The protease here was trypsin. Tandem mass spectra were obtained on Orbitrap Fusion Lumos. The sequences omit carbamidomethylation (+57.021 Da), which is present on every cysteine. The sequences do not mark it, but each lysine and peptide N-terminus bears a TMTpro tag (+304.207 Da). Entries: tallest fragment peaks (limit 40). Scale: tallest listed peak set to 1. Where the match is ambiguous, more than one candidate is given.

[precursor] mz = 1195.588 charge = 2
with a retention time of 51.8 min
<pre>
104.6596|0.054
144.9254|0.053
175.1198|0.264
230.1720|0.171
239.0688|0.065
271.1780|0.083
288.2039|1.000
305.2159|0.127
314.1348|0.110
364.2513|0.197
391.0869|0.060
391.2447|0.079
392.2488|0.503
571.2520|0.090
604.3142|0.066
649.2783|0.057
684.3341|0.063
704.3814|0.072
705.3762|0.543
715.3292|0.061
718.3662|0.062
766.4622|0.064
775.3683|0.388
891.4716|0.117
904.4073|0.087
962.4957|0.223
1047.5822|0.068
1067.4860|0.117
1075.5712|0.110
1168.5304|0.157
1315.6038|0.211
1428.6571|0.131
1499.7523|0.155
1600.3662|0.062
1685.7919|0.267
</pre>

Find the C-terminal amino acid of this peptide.
R (arginine).

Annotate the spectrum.
175.1198 is y1 +R, 288.2039 is y2 +I, 604.3142 is y5 +SND, 775.3683 is y7 +GN, 904.4073 is y8 +E, 1067.4860 is y9 +Y, 1168.5304 is y10 +T, 1315.6038 is y11 +F, 1428.6571 is y12 +L, 1685.7919 is y14 +WA, 392.2488 is b1 +S, 705.3762 is b4 +PTD, 962.4957 is b6 +WA, 1075.5712 is b7 +L, 271.1780 is y2-NH3, 364.2513 is a1, 1047.5822 is a7, 314.1348 is internal PTD, 571.2520 is internal PTDWA, 684.3341 is internal PTDWAL, 305.2159 is whole tag

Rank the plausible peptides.
SPTDWALFTYEGNSNDIR [99%]

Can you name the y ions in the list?
y1, y2, y5, y7, y8, y9, y10, y11, y12 and y14.

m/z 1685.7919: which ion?
m/z 1685.7919 corresponds to y14, i.e. the last 14 residues (WALFTYEGNSNDIR), charge 1+.

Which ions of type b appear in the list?
b1, b4, b6 and b7.

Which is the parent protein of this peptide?
Drebrin-like protein (Dbnl, Q62418), residues 24 to 41.